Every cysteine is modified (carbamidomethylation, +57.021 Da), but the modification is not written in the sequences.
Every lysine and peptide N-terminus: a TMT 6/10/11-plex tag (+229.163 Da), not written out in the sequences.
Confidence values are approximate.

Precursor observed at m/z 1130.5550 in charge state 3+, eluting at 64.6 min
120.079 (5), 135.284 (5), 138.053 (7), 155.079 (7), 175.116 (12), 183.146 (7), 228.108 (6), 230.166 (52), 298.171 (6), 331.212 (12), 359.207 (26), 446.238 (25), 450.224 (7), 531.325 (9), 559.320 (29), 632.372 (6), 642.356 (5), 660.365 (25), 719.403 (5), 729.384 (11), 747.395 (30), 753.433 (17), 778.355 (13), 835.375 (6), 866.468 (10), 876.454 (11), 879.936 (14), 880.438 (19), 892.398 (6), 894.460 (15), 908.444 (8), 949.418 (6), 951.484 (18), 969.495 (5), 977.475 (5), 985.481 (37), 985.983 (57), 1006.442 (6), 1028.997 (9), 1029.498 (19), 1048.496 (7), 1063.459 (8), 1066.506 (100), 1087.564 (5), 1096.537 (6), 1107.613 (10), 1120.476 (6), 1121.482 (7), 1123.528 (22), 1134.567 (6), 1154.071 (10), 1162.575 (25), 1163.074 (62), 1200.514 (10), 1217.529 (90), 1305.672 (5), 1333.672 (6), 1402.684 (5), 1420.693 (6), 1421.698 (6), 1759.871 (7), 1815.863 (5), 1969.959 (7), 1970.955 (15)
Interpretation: ESLTSFGN(deam)GPLSPGGPSKPGGGGGGPGSSSTSR (confident)
Mods: deamidation on N8; Elemental formula: C137[13C]8H231N39[15N]2O52; Mass error: -13.8 ppm; Explained intensity: 93%; Taxon: Mus musculus; Precursor neutral mass: 3388.643 Da
Annotation: 120.079 -> immonium F, 155.079 -> GP internal, 175.116 -> y1, 230.166 -> tag ion, 298.171 -> PLS internal, 331.212 -> a1, 359.207 -> b1, 446.238 -> b2, 450.224 -> y4, 531.325 -> a3, 559.320 -> b3, 632.372 -> a4, 642.356 -> b4-H2O, 660.365 -> b4, 719.403 -> a5, 729.384 -> b5-H2O, 747.395 -> b5, 753.433 -> PGGPSK internal, 778.355 -> y8, 835.375 -> y9, 866.468 -> a6, 876.454 -> b6-H2O, 879.936 -> y18++, 880.438 -> y18++ iso1, 892.398 -> y10, 894.460 -> b6, 908.444 -> y19++, 949.418 -> y11, 951.484 -> b7, 985.481 -> y21++, 985.983 -> y21++ iso1, 1006.442 -> y12, 1028.997 -> y22++, 1029.498 -> y22++ iso1, 1048.496 -> b8-H2O, 1063.459 -> y13, 1066.506 -> b8, 1120.476 -> y14, 1121.482 -> y14 iso1, 1123.528 -> b9, 1154.071 -> y25-NH3++, 1162.575 -> y25++, 1163.074 -> y25++ iso1, 1200.514 -> y15-NH3, 1217.529 -> y15, 1305.672 -> a11, 1333.672 -> b11, 1402.684 -> b12-H2O, 1420.693 -> b12, 1421.698 -> b12 iso1, 1815.863 -> b17, 1969.959 -> y21, 1970.955 -> y21 iso1

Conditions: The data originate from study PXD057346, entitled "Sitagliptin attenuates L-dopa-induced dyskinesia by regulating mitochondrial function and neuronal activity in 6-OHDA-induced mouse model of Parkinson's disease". Taxon: Mus musculus. Experimental condition: run type: fraction series; material: striatum; mixed conditions: vehicle + L-dopa and sitagliptin + L-dopa; fraction: fraction 05. The proteins underwent trypsin digestion. Acquisition: HCD on Orbitrap Exploris 240.